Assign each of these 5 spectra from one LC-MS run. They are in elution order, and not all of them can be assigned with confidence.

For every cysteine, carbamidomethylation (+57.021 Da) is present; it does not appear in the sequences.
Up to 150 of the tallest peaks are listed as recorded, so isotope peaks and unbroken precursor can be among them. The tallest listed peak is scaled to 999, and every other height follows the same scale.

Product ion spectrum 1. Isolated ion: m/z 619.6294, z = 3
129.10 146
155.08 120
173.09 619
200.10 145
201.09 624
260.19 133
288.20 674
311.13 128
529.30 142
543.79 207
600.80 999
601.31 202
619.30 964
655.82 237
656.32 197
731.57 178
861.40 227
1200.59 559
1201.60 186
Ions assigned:
- 288.20: y2+
- 861.40: y7+
- 1200.59: y9+
- 600.80: y9++
- 201.09: b2+
- 655.82: y10-H2O++
- 173.09: a2+
- 200.10: internal-AQ
- 601.31: y9++ M+1
Likeliest peptide: AEEAQQPK[GG]SQENDIR
Certainty: 0.90
Formula: C74H121N25O31
Error: +0.2 ppm
Matched intensity: 64%
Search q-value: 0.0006
Precursor neutral mass: 1855.866 Da

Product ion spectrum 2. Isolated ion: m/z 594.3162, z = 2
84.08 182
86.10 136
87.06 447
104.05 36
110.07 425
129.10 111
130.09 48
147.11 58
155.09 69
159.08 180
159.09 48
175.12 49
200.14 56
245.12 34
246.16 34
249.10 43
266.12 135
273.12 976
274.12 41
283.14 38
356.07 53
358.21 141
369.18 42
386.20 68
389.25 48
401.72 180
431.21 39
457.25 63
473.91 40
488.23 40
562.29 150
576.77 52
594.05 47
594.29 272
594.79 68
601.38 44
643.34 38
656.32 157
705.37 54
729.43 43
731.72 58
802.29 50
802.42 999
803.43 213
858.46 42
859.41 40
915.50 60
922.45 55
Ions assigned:
- 147.11: y1+
- 389.25: y2+
- 705.37: y5+
- 802.42: y6+
- 401.72: y6++
- 159.08: b2+
- 273.12: b3+
- 386.20: b4+
- 129.10: y1-H2O+
- 130.09: y1-NH3+
- 369.18: b4-NH3+
- 245.12: a3+
- 358.21: a4+
- 283.14: internal-PAN
- 488.23: internal-NMK[GG]
- 656.32: internal-PANMK[GG]
- 84.08: immonium K-NH3
- 86.10: immonium L/I
- 87.06: immonium N
- 104.05: immonium M
- 274.12: b3+ M+1
- 803.43: y6+ M+1
Likeliest peptide: TGNLPANMK[GG]K
Certainty: 0.99
Formula: C49H86N16O16S
Error: +4.2 ppm
Matched intensity: 67%
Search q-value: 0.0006
Precursor neutral mass: 1186.618 Da

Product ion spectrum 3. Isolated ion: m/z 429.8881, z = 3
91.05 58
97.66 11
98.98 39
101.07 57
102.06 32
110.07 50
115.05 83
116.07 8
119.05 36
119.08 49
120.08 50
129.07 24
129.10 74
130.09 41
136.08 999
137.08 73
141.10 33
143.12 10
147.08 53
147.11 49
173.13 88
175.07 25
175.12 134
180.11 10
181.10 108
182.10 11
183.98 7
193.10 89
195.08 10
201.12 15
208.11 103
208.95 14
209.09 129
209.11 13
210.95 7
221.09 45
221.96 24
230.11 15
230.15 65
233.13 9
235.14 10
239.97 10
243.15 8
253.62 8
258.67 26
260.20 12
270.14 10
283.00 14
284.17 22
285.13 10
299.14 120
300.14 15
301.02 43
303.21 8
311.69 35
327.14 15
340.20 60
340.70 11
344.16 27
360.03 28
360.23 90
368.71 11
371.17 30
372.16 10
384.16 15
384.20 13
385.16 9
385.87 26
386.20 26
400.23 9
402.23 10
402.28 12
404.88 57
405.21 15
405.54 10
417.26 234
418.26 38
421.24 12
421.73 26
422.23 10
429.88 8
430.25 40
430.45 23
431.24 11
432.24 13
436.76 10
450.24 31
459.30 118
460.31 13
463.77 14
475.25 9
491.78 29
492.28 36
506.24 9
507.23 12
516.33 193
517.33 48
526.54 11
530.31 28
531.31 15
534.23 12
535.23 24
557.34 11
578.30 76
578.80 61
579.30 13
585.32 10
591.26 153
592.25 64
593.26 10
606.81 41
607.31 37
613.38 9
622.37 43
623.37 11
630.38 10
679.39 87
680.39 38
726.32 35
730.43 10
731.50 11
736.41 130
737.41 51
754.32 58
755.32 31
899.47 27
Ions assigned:
- 175.12: y1+
- 417.26: y2+
- 516.33: y3+
- 258.67: y3++
- 679.39: y4+
- 340.20: y4++
- 736.41: y5+
- 368.71: y5++
- 899.47: y6+
- 450.24: y6++
- 400.23: y2-NH3+
- 208.11: b2-H2O+
- 209.09: b2-NH3+
- 371.17: b3-H2O+
- 534.23: b4-H2O+
- 591.26: b5-H2O+
- 754.32: b6-H2O+
- 101.07: a1+
- 193.10: internal-YG-CO
- 221.09: internal-YG
- 299.14: internal-YY-CO
- 327.14: internal-YY
- 384.16: internal-YYG
- 136.08: immonium Y
- 137.08: immonium Y M+1
- 209.11: b2-H2O+ M+1
- 300.14: internal-YY-CO M+1
- 340.70: y4++ M+1
- 418.26: y2+ M+1
- 517.33: y3+ M+1
- 592.25: b5-H2O+ M+1
- 593.26: b5-H2O+ M+2
- 680.39: y4+ M+1
- 737.41: y5+ M+1
- 755.32: b6-H2O+ M+1
Likeliest peptide: QPYYGYVK[GG]R
Certainty: 0.99
Formula: C60H86N16O16
Error: +1.3 ppm
Matched intensity: 56%
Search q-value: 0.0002
Precursor neutral mass: 1286.642 Da

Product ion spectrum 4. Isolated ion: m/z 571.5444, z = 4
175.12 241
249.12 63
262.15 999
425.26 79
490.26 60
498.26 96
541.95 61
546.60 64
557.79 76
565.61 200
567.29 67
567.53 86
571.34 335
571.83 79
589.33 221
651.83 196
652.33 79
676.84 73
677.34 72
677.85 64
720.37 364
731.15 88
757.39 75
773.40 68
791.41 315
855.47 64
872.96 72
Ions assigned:
- 175.12: y1+
- 262.15: y2+
- 490.26: y4+
- 589.33: y5+
- 720.37: y6+
- 791.41: y7+
- 651.83: y12++
- 872.96: y15++
- 498.26: b13+++
- 773.40: y7-H2O+
- 652.33: y12++ M+1
Likeliest peptide: KESGHSLK[GG]SSLSHAMVIDSR
Certainty: 0.70
Other candidates: K[GG]ESGHSLKSSLSHAMVIDSR, probability 0.20
Precursor neutral mass: 2282.148 Da

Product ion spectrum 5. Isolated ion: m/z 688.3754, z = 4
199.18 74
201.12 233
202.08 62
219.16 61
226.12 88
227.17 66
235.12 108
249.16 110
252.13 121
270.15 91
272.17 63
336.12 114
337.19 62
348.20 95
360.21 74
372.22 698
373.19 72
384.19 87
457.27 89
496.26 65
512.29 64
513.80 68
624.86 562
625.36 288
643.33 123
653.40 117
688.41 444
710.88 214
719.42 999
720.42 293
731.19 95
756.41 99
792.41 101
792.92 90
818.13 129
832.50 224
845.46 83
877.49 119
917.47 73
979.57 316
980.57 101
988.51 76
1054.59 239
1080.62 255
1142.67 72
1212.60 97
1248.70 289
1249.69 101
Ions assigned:
- 372.22: y3+
- 719.42: y6+
- 360.21: y6++
- 832.50: y7+
- 979.57: y8+
- 1080.62: y9+
- 1248.70: y11+
- 624.86: y11++
- 710.88: y13++
- 792.41: y14++
- 201.12: b2+
- 1054.59: b9+
- 270.15: b3-H2O+
- 384.19: b4-H2O+
- 199.18: internal-II-CO
- 202.08: internal-SN
- 226.12: internal-PQ
- 227.17: internal-II
- 235.12: internal-PH
- 336.12: internal-YGD
- 348.20: internal-LPH
- 457.27: internal-TK[GG]I
- 653.40: internal-PVTK[GG]I
- 625.36: y11++ M+1
- 720.42: y6+ M+1
- 792.92: y14++ M+1
- 980.57: y8+ M+1
Likeliest peptide: ISSNPVTK[GG]IIYGDPATFLPHLPQK
Certainty: 0.90
Formula: C127H200N32O36
Error: -2.8 ppm
Matched intensity: 73%
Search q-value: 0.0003
Precursor neutral mass: 2749.472 Da

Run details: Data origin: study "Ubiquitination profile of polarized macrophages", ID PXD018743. The sample was taken from Mus musculus. Recorded for this sample: material: macrophages; treatment: interleukin-4; extract: K-ε-GG ubiquitin remnant peptide enrichment. The peptides come from proteins digested with trypsin. Fragmentation by HCD; spectra measured on Q Exactive.